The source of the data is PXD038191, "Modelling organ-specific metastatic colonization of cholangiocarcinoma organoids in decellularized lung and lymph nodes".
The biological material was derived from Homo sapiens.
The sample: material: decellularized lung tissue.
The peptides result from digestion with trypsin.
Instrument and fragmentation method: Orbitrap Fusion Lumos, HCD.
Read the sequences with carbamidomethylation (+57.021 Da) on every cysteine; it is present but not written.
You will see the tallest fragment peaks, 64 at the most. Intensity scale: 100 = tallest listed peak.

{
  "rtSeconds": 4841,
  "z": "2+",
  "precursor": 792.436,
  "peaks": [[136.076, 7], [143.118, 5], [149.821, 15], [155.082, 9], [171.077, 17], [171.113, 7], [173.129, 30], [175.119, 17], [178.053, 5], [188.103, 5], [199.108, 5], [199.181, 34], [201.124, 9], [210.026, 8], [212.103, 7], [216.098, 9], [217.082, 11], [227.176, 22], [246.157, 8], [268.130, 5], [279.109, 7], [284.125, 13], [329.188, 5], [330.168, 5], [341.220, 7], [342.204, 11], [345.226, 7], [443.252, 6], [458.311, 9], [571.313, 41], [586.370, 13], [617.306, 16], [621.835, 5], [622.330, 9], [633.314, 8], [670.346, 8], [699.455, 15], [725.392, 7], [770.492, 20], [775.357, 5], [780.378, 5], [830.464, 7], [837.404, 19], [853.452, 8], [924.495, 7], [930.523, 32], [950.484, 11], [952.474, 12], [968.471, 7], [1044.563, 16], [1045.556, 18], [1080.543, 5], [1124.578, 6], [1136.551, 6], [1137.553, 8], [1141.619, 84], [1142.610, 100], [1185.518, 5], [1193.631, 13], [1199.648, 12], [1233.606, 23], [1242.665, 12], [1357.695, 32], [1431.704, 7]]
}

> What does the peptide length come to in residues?
Number of residues: 14.

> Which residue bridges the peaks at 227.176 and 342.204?
Observed difference: 115.028. Matching residue: asparagine (N) with deamidation. Residue mass: 115.027.

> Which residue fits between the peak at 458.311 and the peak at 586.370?
They sit 128.059 apart, and that matches glutamine (Q) (residue mass 128.059).

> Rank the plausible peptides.
ILN(+0.98)TPNCALQIVAR (very high, 99%)

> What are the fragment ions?
- 1141.619: y10+
- 571.313: y10++
- 199.181: a2+
- 930.523: y8+
- 1357.695: y12+
- 227.176: b2+
- 770.492: y7+
- 175.119: y1+
- 1044.563: y9+
- 699.455: y6+
- 586.370: y5+
- 1242.665: y11+
- 342.204: b3+
- 217.082: N(+0.98)T internal
- 458.311: y4+
- 670.346: y12-H2O++
- 246.157: y2+
- 345.226: y3+
- 341.220: QIV internal
- 212.103: PN internal
- 171.113: VA internal
- 443.252: b4+
- 621.835: y11++
- 143.118: VA-CO internal
- 330.168: LN(+0.98)T internal
- 199.108: TP internal

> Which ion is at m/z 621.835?
The m/z 621.835 peak is y11++, meaning the last 11 residues (TPNCALQIVAR), charge 2+.

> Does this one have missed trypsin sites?
Zero.

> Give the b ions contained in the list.
b2, b3 and b4.

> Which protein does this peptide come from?
Stromal cell-derived factor 1 (CXCL12, P48061), residues 49 to 62.